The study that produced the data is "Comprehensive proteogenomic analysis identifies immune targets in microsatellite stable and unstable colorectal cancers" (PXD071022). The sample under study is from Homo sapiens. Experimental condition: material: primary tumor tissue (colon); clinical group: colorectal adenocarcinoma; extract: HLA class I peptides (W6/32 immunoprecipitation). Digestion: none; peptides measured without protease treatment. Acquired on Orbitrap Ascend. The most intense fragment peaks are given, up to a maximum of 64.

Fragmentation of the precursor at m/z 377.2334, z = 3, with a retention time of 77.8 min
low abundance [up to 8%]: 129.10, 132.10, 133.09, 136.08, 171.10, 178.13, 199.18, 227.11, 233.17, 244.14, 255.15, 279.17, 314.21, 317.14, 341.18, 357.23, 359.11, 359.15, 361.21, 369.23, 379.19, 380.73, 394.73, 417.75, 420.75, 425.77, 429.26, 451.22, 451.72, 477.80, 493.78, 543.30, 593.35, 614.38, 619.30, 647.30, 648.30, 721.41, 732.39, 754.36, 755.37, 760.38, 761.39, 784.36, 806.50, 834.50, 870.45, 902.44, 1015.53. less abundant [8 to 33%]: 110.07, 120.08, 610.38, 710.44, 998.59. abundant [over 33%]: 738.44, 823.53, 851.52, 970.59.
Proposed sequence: SRLPRQLFL
Assignment confidence: 99%
Modified residues: none
Formula: C52H88N16O12
Calculated mass: 1128.6768 Da
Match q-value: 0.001
Protein: Lipase maturation factor 2 (LMF2, Q9BU23)
Identified fragments:
132.10,y1
279.17,y2
244.14,b2
357.23,b3
610.38,b5
738.44,b6
851.52,b7
998.59,b8
227.11,b2-NH3
593.35,b5-NH3
721.41,b6-NH3
361.21,b6-NH3 2+
834.50,b7-NH3
417.75,b7-NH3 2+
710.44,a6
823.53,a7
970.59,a8
120.08,imm F